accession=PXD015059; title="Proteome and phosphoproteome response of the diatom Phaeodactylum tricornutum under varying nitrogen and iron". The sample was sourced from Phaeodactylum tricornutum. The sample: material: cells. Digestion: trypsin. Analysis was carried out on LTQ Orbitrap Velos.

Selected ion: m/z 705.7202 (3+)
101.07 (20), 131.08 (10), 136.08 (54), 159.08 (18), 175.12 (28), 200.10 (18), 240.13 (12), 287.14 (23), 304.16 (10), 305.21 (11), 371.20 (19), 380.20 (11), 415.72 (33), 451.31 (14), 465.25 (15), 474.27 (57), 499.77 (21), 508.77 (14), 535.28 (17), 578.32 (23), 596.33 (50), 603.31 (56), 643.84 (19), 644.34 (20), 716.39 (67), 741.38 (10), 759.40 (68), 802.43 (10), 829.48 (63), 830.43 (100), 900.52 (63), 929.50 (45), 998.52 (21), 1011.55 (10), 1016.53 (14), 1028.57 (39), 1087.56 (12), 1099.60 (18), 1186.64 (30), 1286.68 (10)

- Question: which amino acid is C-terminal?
  Arginine, symbol R.

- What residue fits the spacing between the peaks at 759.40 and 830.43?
  For a gap of 71.03, the match is alanine (A), with residue mass 71.04.

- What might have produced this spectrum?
  [iTRAQ8plex]-GFSYAVSAQALLEGLER
Conf.: 0.99

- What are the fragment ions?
  175.12 (y1); 304.16 (y2); 474.27 (y4); 603.31 (y5); 716.39 (y6); 829.48 (y7); 900.52 (y8); 1028.57 (y9); 1099.60 (y10); 1186.64 (y11); 596.33 (b3); 759.40 (b4); 830.43 (b5); 929.50 (b6); 1016.53 (b7); 1087.56 (b8); 1286.68 (b10); 287.14 (y2-NH3); 1011.55 (y9-NH3); 578.32 (b3-H2O); 741.38 (b4-H2O); 998.52 (b7-H2O); 802.43 (a5); 131.08 (int. SA-CO); 159.08 (int. SA); 200.10 (int. AQ); 101.07 (imm. Q); 136.08 (imm. Y); 305.21 (cleaved tag)

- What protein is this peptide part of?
  Glucosidase 2 subunit beta (PHATR_54169, B5Y4U7), residues 475 to 491.

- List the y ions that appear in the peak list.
  y1, y2, y4, y5, y6, y7, y8, y9, y10 and y11.